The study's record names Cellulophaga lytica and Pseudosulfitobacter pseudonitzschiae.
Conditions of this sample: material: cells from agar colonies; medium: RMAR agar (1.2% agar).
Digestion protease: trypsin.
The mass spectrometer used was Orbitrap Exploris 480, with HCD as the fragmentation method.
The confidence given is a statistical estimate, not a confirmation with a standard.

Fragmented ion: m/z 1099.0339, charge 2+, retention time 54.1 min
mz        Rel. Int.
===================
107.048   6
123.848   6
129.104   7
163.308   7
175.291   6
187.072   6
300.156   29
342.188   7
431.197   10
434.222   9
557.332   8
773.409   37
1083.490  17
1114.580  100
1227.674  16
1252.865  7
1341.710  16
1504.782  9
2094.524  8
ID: DALMDFYNLPMLPLEASEK (0.99)
Molecular formula: C99H153N21O31S2 | Theoretical neutral mass: 2196.0483 Da | Intensity explained: 84% | Protein: 3-deoxy-manno-octulosonate cytidylyltransferase (kdsB, F0RIQ1) | Position in protein: 185-203 | Protein's organism: Cellulophaga lytica
Labelled peaks: 434.222 y4; 773.409 y7; 1114.580 y10; 1227.674 y11; 1341.710 y12; 1504.782 y13; 187.072 b2; 300.156 b3; 431.197 b4; 1083.490 b9; 129.104 y1-H2O; 342.188 int. LPM